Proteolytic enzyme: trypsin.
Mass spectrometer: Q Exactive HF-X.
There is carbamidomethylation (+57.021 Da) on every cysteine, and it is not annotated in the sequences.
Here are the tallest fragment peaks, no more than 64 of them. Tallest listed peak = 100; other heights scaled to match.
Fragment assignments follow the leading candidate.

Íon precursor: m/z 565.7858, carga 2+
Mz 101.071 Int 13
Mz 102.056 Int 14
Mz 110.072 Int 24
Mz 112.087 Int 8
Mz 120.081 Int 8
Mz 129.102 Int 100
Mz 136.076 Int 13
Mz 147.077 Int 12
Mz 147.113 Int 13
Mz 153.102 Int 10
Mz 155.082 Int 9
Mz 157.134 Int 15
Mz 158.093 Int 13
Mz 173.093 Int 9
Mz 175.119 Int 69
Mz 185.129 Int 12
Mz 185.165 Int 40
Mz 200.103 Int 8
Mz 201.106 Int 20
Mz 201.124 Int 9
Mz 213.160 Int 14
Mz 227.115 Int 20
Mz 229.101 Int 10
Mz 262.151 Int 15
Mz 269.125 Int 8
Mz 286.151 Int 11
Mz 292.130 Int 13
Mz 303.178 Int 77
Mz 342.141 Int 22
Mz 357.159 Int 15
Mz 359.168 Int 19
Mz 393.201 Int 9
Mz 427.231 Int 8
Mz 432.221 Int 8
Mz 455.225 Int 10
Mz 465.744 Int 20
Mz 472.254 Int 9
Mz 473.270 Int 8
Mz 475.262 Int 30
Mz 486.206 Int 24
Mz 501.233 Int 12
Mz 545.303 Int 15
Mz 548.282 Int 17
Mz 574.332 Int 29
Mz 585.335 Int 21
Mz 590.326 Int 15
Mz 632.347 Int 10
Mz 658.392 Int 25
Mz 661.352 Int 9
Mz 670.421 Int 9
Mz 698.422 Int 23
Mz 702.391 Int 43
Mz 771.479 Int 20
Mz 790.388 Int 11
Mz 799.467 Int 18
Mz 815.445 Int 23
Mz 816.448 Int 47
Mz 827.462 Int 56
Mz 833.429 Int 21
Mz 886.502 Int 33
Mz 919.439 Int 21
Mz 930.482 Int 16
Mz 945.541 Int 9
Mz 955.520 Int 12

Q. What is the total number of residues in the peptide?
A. Residue count: 10.

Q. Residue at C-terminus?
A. Arginine, symbol R.

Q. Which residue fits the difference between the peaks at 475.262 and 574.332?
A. Subtraction gives 99.070, which matches the residue mass of valine (V) (99.068).

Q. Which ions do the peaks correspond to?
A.
175.119,y1 +R
475.262,y4 +AQT
574.332,y5 +V
702.391,y6 +Q
833.429,y7 +M
930.482,y8 +P
465.744,y8²⁺
158.093,y1-NH3
102.056,a1
173.093,a2
357.159,PMQ internal
427.231,QVAQ internal
101.071,immonium Q
112.087,immonium R-NH3

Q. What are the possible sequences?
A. EAPMQVAQTR
How sure: very strong
Close rivals: -